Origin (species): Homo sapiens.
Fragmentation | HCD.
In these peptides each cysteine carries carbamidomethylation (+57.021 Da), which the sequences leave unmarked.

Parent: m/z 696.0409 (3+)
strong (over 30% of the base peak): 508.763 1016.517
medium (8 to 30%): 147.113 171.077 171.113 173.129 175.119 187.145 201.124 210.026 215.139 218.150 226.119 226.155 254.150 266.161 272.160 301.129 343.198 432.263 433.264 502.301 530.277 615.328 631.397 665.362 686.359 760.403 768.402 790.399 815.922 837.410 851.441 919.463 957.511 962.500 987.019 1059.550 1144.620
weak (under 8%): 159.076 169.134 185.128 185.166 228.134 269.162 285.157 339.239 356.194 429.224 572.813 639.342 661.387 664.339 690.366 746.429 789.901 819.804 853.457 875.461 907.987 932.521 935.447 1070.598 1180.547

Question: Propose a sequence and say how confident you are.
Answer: IGTLASVYHKPPSAFVEGGR
ID confidence: 99%
Other contenders: none

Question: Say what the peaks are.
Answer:
1016.517 y10
508.763 y10 2+
851.441 y16 2+
987.019 y19 2+
272.160 b3
175.119 y1
254.150 b3-H2O
171.113 b2
919.463 y9
815.922 y15 2+
1144.620 y11
343.198 internal GTLA
429.224 internal YHK
907.987 y17 2+
572.813 y11 2+
1070.598 b10
690.366 parent-NH3 3+
639.342 y18 3+
664.339 y6